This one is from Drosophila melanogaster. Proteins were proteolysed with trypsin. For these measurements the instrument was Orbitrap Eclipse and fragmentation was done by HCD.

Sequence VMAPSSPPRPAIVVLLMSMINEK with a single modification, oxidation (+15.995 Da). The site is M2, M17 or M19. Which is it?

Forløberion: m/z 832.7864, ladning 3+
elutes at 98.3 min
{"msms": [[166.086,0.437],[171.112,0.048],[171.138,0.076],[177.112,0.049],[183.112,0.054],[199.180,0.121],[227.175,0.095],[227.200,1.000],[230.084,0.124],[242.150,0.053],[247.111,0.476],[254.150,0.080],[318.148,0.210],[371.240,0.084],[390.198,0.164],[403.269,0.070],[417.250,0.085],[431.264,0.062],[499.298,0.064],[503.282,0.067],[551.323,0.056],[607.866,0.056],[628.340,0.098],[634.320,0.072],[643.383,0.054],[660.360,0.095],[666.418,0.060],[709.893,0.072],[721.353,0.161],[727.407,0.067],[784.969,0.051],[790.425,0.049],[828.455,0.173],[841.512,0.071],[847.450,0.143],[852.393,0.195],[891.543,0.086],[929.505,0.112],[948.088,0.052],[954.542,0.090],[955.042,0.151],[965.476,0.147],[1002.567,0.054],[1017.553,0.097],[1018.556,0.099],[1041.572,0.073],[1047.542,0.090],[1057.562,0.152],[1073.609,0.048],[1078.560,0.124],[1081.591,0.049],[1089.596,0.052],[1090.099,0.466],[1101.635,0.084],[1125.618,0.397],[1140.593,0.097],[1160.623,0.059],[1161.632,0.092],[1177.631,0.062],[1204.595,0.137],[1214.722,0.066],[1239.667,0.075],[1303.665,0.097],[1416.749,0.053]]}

The modification is placed on M2, which gives VM(ox)APSSPPRPAIVVLLMSMINEK. Ion(s) b2 at 247.111, y20^2 at 1090.099 and y21^2 at 1125.618: match for M2, no match for M17. The modification must be on M2, not on M19, to fit b2 at 247.111, y20^2 at 1090.099 and y21^2 at 1125.618.

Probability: 0.99
Fragment annotation: b2-CH4SO = 183.112, b2 = 247.111, b3-CH4SO = 254.150, b3 = 318.148, y3 = 390.198, y4 = 503.282, y5 = 634.320, b13^2 = 660.360, b14^2 = 709.893, y6 = 721.353, y7 = 852.393, y17^2 = 954.542, y17^2 isotope = 955.042, y8 = 965.476, y19^2 = 1041.572, y9 = 1078.560, y20-NH3^2 = 1081.591, y20^2 = 1090.099, y21^2 = 1125.618, y10 = 1177.631
Probably co-isolated: IIGFVPTILQIVM(ox)QTTVEQPVR [z=3] - b2 = 227.175, y3 = 371.240, b4 = 431.264, y4 = 499.298, y5 = 628.340, y6 = 727.407, y7 = 828.455, b8 = 841.512, y8 = 929.505, y9 = 1057.562, y10 = 1204.595, y11 = 1303.665, y12 = 1416.749